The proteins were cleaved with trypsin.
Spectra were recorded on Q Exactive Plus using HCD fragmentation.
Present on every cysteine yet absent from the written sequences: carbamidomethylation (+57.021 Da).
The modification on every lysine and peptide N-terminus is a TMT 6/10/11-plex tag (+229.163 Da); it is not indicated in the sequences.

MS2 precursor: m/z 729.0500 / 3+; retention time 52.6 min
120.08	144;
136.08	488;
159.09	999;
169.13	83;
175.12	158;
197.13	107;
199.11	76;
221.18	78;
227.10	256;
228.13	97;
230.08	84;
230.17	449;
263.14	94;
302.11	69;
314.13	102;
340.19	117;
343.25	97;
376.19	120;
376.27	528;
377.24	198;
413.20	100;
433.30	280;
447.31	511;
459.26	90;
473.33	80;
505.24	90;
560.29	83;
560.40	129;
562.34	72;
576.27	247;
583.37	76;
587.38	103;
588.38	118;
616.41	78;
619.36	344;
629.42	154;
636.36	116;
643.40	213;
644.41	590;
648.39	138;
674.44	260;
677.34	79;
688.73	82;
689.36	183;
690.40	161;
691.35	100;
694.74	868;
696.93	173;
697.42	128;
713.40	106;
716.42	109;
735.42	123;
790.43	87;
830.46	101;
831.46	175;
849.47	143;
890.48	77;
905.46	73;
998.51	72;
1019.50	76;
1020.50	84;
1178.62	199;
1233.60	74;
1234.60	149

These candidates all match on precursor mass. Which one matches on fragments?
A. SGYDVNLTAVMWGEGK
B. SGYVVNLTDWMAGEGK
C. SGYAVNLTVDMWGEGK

B - SGYVVNLTDWMAGEGK.

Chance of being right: 0.99
Identified fragments: immonium Y at 136.08, immonium W at 159.09, whole tag at 230.17, y1 at 376.27, y2 at 433.30, y3 at 562.34, y4 at 619.36, b4 at 636.36, y5 at 690.40, b5 at 735.42, b6-H2O at 831.46, b6 at 849.47, b9 at 1178.62
Probable co-eluting peptide: FGADGLDNVDYINLAK, 3+, precursor 728.40. Ions: y2 at 447.31, y3 at 560.40, y4 at 674.44, b5 at 677.34, b6 at 790.43, b7 at 905.46, b8 at 1019.50, b10 at 1233.60